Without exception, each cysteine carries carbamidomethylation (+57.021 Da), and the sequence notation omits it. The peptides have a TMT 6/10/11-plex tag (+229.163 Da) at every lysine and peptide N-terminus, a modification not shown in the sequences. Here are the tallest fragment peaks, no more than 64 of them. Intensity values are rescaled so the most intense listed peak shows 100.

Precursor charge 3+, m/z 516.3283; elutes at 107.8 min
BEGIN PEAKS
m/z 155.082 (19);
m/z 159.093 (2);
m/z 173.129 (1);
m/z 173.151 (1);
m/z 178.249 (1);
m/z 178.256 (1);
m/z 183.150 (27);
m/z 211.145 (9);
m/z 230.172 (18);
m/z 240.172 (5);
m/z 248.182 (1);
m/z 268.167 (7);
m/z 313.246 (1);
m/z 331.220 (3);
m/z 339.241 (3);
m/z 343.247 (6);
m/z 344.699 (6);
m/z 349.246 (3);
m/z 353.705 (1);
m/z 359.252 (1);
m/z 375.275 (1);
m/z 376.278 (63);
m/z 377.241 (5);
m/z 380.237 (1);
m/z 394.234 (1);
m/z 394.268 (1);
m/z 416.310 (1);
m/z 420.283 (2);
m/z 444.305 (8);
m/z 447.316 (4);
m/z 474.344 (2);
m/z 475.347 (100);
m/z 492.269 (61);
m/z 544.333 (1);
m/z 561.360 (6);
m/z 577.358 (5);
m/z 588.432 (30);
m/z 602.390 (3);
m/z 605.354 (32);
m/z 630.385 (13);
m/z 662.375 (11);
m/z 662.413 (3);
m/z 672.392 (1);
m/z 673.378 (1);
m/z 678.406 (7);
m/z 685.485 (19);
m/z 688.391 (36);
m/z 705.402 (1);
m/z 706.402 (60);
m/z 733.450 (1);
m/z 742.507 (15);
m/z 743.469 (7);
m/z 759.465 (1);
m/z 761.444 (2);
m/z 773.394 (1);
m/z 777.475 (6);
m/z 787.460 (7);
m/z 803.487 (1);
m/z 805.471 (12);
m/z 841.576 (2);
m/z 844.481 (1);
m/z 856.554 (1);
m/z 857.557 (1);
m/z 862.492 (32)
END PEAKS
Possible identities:
  FDITVGPIVK (99%)
Modified residues: only the fixed ones
Mass error: +6.1 ppm
Intensity explained: 85%
Backbone bonds with an ion: 9 of 9
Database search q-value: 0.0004
From protein: FAD:protein FMN transferase (Dhaf_1504, B8FP31)
Location: 128-137
Taxon: Desulfitobacterium hafniense
Precursor neutral mass: 1545.963 Da
Residues whose order the peaks leave open: none
Fragment annotation: int. GP (155.082), int. PI-28 (183.150), int. PI (211.145), tag ion (230.172), int. GPI (268.167), y4^2 (343.247), a1 (349.246), y1-17 (359.252), y1 (376.278), b1 (377.241), y2 (475.347), b2 (492.269), a3 (577.358), y3 (588.432), b3 (605.354), a4 (678.406), y4 (685.485), b4-18 (688.391), b4 (706.402), y5 (742.507), a5 (777.475), b5-18 (787.460), b5 (805.471), y6 (841.576), b6-18 (844.481), b6 (862.492)

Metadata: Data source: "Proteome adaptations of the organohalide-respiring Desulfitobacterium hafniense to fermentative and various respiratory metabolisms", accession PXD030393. Source organism: Desulfitobacterium hafniense DCB-2. Proteins were cut into peptides with trypsin. The fragmentation method was HCD, and the measurements were made on Orbitrap Fusion Lumos.